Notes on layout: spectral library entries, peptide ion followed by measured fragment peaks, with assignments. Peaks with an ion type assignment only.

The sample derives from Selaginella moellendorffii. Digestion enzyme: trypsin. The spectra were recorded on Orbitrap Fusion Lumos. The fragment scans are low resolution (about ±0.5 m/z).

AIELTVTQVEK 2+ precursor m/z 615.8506
606.82 : 100 parent-H2O++
604.53 : 91 y5
804.63 : 88 y7
1046.84 : 54 y9
703.57 : 52 y6
917.74 : 51 y8
524.09 : 34 y9++
805.62 : 29 y7 isotope
528.42 : 29 b5
503.43 : 27 y4
1084.82 : 25 b10
1047.85 : 22 y9 isotope
427.39 : 21 b4
918.74 : 19 y8 isotope
704.57 : 18 y6 isotope
314.31 : 16 b3
728.65 : 16 b7
955.78 : 14 b9
710.58 : 14 b7-H2O
510.43 : 14 b5-H2O
Confidence: 0.99

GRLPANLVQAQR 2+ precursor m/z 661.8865
996.81 : 100 y9
1109.88 : 53 y10
821.75 : 46 b8
1148.95 : 41 b11
997.76 : 41 y9 isotope
601.46 : 29 y5
949.80 : 26 b9
1110.86 : 22 y10 isotope
899.75 : 19 y8
1149.90 : 18 b11 isotope
1020.95 : 17 b10
502.51 : 16 y4
Confidence: 0.99